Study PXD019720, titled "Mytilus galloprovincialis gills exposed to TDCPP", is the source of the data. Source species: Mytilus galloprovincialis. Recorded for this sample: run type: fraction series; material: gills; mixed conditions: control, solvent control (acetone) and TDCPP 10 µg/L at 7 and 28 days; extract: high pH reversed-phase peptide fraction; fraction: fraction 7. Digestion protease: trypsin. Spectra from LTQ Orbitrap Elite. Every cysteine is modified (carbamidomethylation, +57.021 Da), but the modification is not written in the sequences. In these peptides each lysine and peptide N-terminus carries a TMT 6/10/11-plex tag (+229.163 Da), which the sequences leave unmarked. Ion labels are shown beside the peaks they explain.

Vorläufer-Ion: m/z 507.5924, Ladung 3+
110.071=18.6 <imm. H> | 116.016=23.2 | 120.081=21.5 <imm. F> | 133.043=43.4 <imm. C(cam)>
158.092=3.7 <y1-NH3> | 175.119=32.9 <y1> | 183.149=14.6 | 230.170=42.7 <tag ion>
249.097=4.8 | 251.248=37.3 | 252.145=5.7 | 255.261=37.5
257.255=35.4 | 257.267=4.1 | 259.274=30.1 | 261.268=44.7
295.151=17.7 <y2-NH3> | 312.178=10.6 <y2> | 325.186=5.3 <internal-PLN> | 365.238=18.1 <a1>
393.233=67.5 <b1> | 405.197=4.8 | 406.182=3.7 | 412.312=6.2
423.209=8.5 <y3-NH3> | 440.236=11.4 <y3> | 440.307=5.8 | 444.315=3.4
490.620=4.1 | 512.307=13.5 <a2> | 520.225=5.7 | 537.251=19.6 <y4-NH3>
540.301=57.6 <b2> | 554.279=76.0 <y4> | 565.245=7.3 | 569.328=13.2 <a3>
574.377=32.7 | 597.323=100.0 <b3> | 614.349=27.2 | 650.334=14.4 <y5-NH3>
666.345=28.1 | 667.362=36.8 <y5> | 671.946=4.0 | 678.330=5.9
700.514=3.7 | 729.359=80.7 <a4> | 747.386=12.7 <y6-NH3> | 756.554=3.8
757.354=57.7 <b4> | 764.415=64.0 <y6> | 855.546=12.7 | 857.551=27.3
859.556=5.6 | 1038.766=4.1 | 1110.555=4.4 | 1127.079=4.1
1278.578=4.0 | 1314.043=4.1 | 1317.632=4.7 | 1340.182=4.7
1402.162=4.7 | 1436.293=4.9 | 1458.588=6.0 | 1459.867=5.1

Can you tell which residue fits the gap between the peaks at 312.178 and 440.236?
Observed 128.058, residue mass 128.059, matched to glutamine (Q).

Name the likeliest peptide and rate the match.
YFGCPLNQHR
Conf.: 0.99

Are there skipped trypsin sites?
Zero missed sites.

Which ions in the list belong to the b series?
b1, b2, b3 and b4.

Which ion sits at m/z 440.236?
The signal at m/z 440.236 corresponds to y3, namely the last 3 residues (QHR), charge 1+.

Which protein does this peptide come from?
Defensin (H9AXM9), residues 24 to 33.